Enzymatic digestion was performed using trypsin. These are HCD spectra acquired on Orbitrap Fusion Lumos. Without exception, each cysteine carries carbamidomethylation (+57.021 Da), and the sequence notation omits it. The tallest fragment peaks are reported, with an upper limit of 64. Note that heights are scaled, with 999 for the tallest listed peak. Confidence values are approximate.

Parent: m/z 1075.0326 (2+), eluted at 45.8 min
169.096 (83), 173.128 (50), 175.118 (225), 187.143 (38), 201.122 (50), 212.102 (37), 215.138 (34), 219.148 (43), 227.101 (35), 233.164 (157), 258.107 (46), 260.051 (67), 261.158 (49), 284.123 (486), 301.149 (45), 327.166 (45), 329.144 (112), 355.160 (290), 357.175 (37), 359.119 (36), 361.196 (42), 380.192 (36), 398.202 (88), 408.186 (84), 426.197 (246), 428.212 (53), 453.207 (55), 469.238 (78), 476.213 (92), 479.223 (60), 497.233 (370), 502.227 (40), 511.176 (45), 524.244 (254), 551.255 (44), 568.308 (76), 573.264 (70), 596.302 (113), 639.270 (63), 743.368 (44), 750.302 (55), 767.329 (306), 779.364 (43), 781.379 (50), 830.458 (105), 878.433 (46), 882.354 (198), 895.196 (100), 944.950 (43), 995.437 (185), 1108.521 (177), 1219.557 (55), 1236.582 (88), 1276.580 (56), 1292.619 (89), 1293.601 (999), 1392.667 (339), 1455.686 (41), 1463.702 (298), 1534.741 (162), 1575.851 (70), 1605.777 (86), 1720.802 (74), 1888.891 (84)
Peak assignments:
int. PA 169.096
y1 175.118
a2 233.164
int. ADA 258.107
b2 261.158
int. PAD 284.123
int. ADAA 329.144
int. PADA 355.160
int. LDQ 357.175
int. DQD 359.119
int. PADAA 426.197
y3 453.207
int. PADAAA 497.233
y4 524.244
y5 639.270
y6-NH3 750.302
y6 767.329
y7 882.354
y18^2 944.950
y8 995.437
y9 1108.521
y10-NH3 1219.557
y10 1236.582
y11-NH3 1276.580
y11 1293.601
y12 1392.667
y13 1463.702
y14 1534.741
y15 1605.777
y16 1720.802
y18 1888.891
Proposed sequence: FIPADAAAVGQLLDQDAYDR [confident]
Mods: none
Calculated mass: 2148.0487 Da
Precursor mass error: +0.9 ppm
Explained intensity: 75%
Backbone bonds with an ion: 16 of 19
Order not shown by the fragments: F1-I2, P3-A4, Y18-D19